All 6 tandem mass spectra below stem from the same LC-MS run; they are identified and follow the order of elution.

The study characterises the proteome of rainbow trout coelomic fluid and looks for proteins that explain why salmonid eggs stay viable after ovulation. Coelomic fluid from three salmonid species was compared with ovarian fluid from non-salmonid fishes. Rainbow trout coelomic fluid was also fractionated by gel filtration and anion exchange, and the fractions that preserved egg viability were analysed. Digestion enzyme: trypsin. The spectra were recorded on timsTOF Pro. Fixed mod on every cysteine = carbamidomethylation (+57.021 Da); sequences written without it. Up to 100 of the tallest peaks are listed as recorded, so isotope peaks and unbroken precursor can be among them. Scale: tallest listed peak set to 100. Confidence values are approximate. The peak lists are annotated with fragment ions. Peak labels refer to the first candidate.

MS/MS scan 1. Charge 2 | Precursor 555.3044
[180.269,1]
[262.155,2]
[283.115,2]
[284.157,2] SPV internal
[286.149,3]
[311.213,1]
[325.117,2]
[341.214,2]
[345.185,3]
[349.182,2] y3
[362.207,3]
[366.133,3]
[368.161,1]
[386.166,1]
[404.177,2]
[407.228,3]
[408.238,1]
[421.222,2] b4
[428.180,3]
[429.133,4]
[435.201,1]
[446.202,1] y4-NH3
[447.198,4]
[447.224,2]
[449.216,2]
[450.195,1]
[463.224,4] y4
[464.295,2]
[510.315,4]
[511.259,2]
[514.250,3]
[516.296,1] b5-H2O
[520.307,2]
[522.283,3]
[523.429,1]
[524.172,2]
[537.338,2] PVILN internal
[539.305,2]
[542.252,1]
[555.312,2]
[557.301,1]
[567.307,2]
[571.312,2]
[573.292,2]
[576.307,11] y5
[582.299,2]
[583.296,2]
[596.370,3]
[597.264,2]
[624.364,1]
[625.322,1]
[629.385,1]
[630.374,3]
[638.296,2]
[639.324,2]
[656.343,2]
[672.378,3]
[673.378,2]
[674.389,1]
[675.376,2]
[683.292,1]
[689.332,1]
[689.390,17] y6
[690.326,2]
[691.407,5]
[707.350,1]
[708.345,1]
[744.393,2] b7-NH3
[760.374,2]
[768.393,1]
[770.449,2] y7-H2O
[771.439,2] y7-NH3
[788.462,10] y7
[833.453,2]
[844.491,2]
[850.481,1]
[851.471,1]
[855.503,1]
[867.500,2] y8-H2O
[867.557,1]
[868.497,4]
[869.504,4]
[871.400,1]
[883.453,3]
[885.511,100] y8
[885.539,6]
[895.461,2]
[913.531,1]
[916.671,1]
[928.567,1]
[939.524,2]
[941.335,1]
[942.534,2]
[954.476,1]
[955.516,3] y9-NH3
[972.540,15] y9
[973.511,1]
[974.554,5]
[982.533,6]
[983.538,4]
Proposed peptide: HSPVILNSSR
Chance of being right: 99%
Alternatives: nothing close

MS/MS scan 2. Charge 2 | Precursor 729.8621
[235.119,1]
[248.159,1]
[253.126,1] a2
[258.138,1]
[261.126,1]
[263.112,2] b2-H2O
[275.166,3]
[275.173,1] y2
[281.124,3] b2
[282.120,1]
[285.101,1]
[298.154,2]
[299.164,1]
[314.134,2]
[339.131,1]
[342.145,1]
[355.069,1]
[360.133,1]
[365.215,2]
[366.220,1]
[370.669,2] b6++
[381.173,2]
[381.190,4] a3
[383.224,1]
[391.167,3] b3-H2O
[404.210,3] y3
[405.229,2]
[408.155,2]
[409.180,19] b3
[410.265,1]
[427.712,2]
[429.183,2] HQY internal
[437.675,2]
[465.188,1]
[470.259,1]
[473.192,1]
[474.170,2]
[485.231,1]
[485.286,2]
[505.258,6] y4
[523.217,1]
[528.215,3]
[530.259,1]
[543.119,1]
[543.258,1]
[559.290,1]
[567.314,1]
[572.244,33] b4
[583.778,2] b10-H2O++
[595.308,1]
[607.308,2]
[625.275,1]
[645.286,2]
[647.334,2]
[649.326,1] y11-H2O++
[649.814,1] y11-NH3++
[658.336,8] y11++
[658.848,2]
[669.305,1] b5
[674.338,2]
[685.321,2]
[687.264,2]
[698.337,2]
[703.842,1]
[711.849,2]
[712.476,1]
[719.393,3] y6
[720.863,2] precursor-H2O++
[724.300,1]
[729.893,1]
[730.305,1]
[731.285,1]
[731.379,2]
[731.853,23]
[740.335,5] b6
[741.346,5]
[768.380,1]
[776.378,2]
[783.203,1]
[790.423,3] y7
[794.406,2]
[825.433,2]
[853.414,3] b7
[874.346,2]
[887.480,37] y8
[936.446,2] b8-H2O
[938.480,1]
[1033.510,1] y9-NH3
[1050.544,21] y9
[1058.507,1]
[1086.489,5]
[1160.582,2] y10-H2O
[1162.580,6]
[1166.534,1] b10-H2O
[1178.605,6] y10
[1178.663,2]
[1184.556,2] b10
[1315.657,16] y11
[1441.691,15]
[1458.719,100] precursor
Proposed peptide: [Acetyl]-THQYPALTTEQK
Chance of being right: 99%
Alternatives: nothing close

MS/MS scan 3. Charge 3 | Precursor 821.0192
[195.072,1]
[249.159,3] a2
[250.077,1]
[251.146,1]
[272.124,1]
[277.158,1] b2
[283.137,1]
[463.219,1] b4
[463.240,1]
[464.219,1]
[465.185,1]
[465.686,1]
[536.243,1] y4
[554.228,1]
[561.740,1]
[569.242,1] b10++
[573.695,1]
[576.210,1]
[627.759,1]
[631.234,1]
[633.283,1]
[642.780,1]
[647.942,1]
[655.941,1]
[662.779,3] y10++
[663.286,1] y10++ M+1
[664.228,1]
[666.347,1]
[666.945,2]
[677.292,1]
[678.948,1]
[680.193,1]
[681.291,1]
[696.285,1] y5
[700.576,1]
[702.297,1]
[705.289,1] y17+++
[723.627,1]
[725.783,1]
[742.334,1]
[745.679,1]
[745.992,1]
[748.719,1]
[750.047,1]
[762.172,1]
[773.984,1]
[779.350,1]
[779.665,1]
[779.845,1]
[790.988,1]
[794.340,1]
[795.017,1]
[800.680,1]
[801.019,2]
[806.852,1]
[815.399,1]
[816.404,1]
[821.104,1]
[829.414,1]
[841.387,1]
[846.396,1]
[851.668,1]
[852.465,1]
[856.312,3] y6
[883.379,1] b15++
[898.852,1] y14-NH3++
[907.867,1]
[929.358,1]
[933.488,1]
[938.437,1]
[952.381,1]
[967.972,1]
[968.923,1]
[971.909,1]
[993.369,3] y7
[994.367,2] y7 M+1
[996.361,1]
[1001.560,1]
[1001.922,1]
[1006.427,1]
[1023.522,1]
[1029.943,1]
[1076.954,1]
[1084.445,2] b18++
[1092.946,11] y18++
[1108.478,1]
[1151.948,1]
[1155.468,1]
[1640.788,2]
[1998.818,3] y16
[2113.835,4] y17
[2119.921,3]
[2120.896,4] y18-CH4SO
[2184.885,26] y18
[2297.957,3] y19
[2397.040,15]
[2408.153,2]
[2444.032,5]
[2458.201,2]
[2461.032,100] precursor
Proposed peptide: YIADGKDCVDAFLHCCNQM[Oxidation]K
Chance of being right: 90%
Alternatives: nothing close

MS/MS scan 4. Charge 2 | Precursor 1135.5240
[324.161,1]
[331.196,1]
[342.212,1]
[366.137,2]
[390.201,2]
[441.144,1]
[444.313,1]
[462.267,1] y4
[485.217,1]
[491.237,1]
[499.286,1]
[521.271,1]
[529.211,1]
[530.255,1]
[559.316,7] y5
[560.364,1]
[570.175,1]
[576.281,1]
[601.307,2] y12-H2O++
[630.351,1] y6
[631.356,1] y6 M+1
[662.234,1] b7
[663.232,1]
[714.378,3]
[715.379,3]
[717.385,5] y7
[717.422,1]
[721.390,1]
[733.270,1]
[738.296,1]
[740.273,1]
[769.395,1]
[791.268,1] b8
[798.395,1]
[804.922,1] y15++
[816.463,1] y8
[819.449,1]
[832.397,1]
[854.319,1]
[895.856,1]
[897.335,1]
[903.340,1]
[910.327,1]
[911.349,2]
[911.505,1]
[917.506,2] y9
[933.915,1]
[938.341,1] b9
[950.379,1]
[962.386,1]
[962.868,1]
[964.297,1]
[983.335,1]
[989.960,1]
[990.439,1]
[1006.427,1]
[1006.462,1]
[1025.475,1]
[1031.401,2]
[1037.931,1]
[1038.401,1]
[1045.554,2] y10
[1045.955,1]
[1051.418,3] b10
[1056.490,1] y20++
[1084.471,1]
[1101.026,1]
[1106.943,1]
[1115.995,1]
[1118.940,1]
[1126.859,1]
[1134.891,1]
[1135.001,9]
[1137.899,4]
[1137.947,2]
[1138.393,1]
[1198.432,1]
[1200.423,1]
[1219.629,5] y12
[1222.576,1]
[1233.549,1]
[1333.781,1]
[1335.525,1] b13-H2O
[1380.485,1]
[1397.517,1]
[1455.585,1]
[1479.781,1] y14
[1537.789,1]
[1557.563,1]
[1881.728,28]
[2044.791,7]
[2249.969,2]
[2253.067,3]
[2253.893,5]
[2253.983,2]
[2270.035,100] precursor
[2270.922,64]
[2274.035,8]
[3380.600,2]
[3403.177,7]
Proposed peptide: ASGEDSDEFISSQTVSAPVTSR
Chance of being right: 90%
Alternatives: nothing close

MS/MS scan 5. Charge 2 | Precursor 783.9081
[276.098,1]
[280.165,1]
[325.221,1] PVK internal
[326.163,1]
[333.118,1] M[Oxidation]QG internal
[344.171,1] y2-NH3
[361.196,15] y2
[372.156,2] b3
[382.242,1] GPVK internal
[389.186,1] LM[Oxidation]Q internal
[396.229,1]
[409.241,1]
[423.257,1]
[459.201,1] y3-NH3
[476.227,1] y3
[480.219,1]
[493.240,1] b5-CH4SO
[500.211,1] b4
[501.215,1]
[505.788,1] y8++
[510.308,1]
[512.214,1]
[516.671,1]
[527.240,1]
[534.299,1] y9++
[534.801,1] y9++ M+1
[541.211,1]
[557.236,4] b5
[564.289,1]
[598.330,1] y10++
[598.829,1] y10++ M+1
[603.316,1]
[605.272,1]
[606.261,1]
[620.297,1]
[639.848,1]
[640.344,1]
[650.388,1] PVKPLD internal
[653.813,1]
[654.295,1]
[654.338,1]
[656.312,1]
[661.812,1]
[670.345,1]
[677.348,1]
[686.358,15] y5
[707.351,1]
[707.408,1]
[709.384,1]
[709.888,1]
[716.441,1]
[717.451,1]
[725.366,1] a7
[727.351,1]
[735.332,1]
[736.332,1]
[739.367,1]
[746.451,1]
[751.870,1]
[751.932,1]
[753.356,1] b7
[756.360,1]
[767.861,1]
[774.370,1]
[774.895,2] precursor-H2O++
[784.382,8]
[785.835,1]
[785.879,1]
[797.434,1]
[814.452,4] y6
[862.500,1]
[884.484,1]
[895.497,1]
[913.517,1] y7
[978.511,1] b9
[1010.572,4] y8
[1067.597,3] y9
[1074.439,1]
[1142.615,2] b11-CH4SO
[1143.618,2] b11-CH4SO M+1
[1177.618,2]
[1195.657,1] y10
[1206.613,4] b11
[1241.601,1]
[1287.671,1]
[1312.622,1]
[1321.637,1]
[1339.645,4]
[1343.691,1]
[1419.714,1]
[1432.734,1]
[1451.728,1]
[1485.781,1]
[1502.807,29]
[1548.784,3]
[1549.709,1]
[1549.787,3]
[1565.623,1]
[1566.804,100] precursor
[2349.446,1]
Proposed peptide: [Gln->pyro-Glu]-QLM[Oxidation]QGPVKPLDWR
Chance of being right: 99%
Alternatives: nothing close

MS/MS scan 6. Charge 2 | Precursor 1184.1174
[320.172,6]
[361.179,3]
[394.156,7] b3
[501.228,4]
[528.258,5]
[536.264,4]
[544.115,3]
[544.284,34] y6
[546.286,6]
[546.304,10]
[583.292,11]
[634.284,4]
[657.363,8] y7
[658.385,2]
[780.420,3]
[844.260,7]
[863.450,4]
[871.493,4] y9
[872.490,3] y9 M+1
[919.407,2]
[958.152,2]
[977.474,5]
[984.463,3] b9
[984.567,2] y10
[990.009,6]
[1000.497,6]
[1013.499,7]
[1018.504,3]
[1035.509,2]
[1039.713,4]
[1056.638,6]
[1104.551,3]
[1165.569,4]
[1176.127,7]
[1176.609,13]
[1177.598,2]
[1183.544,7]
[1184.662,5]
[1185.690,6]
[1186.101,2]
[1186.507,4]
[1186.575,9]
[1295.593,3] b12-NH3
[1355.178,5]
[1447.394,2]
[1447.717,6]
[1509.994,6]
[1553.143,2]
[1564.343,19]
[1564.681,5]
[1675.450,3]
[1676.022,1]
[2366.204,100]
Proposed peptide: TEYLGSYGLNVDAITLIPGSAGR
Chance of being right: 90%
Alternatives: nothing close